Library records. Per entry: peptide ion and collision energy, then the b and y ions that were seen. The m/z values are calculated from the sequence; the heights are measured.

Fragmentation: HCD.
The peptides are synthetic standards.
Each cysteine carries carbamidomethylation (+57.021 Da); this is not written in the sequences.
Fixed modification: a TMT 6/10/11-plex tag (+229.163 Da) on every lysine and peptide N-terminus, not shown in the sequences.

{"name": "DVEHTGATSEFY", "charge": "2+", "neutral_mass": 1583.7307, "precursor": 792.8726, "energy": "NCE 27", "m_z": [182.081, 329.150, 345.197, 434.722, 444.266, 458.192, 470.240, 520.764, 564.280, 573.308, 628.801, 646.272, 702.336, 710.367, 774.330, 811.415, 868.436, 875.378, 939.473, 1012.437, 1040.521, 1127.553, 1141.480, 1256.596], "relInt": [4, 13, 3, 16, 3, 1, 31, 29, 15, 14, 100, 2, 60, 27, 1, 14, 8, 2, 17, 3, 6, 3, 1, 10], "assignment": ["y(1)+", "y(2)+", "b(1)+", "b(6)++", "b(2)+", "y(3)+", "b(7)++", "b(8)++", "b(9)++", "b(3)+", "b(10)++", "y(5)+", "b(11)++", "b(4)+", "y(7)+", "b(5)+", "b(6)+", "y(8)+", "b(7)+", "y(9)+", "b(8)+", "b(9)+", "y(10)+", "b(10)+"]}

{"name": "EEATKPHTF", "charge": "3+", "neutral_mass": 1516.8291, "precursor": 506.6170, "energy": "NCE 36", "m_z": [166.086, 267.134, 359.213, 404.193, 488.255, 501.246, 509.303, 557.829, 559.292, 626.359, 660.340], "relInt": [3, 5, 2, 2, 7, 2, 100, 8, 5, 10, 4], "assignment": ["y(1)+", "y(2)+", "b(1)+", "y(3)+", "b(2)+", "y(4)+", "b(5)++", "b(6)++", "b(3)+", "b(7)++", "b(4)+"]}

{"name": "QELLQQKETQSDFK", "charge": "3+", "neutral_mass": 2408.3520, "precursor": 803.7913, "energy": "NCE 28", "m_z": [358.229, 376.276, 487.271, 523.344, 600.355, 663.911, 713.440, 720.909, 725.403, 728.432, 778.956, 784.938, 842.985, 848.967, 944.015, 954.509, 962.051, 1026.573], "relInt": [29, 14, 29, 100, 14, 29, 14, 14, 14, 43, 29, 14, 29, 14, 86, 14, 14, 29], "assignment": ["b(1)+", "y(1)+", "b(2)+", "y(2)+", "b(3)+", "b(7)++", "b(4)+", "y(8)++", "y(4)+", "b(8)++", "b(9)++", "y(9)++", "b(10)++", "y(10)++", "b(12)++", "y(6)+", "y(12)++", "y(13)++"]}

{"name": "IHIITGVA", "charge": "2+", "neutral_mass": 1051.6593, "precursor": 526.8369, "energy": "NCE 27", "m_z": [189.123, 246.145, 347.193, 353.744, 404.268, 432.779, 480.313, 482.313, 593.397, 706.481, 807.529, 864.550], "relInt": [7, 3, 11, 15, 20, 100, 14, 28, 19, 24, 5, 10], "assignment": ["y(2)+", "y(3)+", "y(4)+", "b(4)++", "b(5)++", "b(6)++", "b(2)+", "b(7)++", "b(3)+", "b(4)+", "b(5)+", "b(6)+"]}

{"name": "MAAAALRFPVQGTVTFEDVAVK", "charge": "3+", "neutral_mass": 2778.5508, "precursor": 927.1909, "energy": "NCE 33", "m_z": [361.211, 376.276, 432.248, 457.776, 475.344, 503.285, 531.310, 546.381, 574.322, 645.359, 645.450, 693.400, 758.443, 760.477, 772.434, 821.969, 872.492, 889.519, 914.544, 946.027, 1010.548, 1036.588, 1068.062, 1117.596, 1137.635, 1153.114, 1174.662, 1202.648, 1210.181], "relInt": [24, 100, 17, 9, 38, 9, 5, 39, 11, 8, 47, 14, 6, 18, 20, 20, 29, 24, 6, 9, 21, 11, 53, 26, 14, 14, 9, 8, 26], "assignment": ["b(1)+", "y(1)+", "b(2)+", "b(7)++", "y(2)+", "b(3)+", "b(8)++", "y(3)+", "b(4)+", "b(5)+", "y(4)+", "b(11)++", "b(6)+", "y(5)+", "b(13)++", "b(14)++", "b(15)++", "y(6)+", "b(7)+", "b(16)++", "b(17)++", "y(7)+", "b(18)++", "b(19)++", "y(8)+", "b(20)++", "y(20)++", "b(21)++", "y(21)++"]}

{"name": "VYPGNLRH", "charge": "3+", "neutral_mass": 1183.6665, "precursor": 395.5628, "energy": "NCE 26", "m_z": [156.077, 329.239, 347.193, 425.262, 492.302, 515.306, 539.305, 596.326, 646.376, 693.379, 760.419], "relInt": [32, 39, 19, 16, 100, 14, 28, 46, 18, 14, 8], "assignment": ["y(1)+", "b(1)+", "y(6)++", "y(3)+", "b(2)+", "b(7)++", "y(4)+", "y(5)+", "b(4)+", "y(6)+", "b(5)+"]}

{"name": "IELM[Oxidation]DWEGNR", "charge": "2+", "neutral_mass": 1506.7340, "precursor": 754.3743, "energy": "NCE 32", "m_z": [175.119, 289.162, 343.254, 346.183, 472.297, 475.226, 585.381, 661.305, 732.416, 776.332, 847.443, 923.368, 1033.523, 1036.452, 1162.565, 1165.494, 1219.587, 1333.630], "relInt": [18, 2, 22, 33, 31, 4, 15, 100, 4, 9, 24, 2, 5, 3, 7, 7, 2, 3], "assignment": ["y(1)+", "y(2)+", "b(1)+", "y(3)+", "b(2)+", "y(4)+", "b(3)+", "y(5)+", "b(4)+", "y(6)+", "b(5)+", "y(7)+", "b(6)+", "y(8)+", "b(7)+", "y(9)+", "b(8)+", "b(9)+"]}

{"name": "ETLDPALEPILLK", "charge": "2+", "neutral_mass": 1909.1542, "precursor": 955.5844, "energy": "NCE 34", "m_z": [359.213, 376.276, 460.260, 489.360, 573.345, 602.444, 688.371, 785.424, 812.581, 856.461, 941.623, 969.545, 1054.707, 1098.588, 1222.797, 1337.824], "relInt": [15, 26, 12, 14, 11, 13, 100, 1, 26, 5, 5, 5, 2, 9, 20, 1], "assignment": ["b(1)+", "y(1)+", "b(2)+", "y(2)+", "b(3)+", "y(3)+", "b(4)+", "b(5)+", "y(5)+", "b(6)+", "y(6)+", "b(7)+", "y(7)+", "b(8)+", "y(9)+", "y(10)+"]}

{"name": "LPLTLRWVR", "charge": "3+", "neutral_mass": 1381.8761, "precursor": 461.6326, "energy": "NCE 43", "m_z": [175.119, 274.187, 343.254, 365.230, 415.753, 440.307, 460.267, 462.316, 472.295, 520.822, 553.391, 555.355, 604.889, 654.439, 1040.636], "relInt": [41, 6, 100, 3, 2, 8, 18, 21, 1, 34, 18, 3, 2, 7, 1], "assignment": ["y(1)+", "y(2)+", "b(1)+", "y(5)++", "y(6)++", "b(2)+", "y(3)+", "b(6)++", "y(7)++", "y(8)++", "b(3)+", "b(7)++", "b(8)++", "b(4)+", "y(8)+"]}

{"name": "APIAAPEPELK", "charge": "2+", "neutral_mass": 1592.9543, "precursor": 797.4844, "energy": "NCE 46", "m_z": [301.207, 376.276, 398.260, 489.360, 511.344, 582.381, 618.402, 653.418, 715.455, 844.498, 879.514, 941.551, 1012.588, 1083.625], "relInt": [100, 41, 27, 33, 40, 40, 8, 12, 56, 3, 1, 9, 3, 2], "assignment": ["b(1)+", "y(1)+", "b(2)+", "y(2)+", "b(3)+", "b(4)+", "y(3)+", "b(5)+", "y(4)+", "y(5)+", "b(7)+", "y(6)+", "y(7)+", "y(8)+"]}

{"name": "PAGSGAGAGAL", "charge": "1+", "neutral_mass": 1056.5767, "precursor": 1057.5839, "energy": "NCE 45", "m_z": [132.102, 203.139, 327.223, 398.260, 455.282, 542.314, 599.335, 670.372, 727.394, 798.431, 855.452], "relInt": [5, 3, 20, 100, 68, 53, 57, 28, 27, 6, 3], "assignment": ["y(1)+", "y(2)+", "b(1)+", "b(2)+", "b(3)+", "b(4)+", "b(5)+", "b(6)+", "b(7)+", "b(8)+", "b(9)+"]}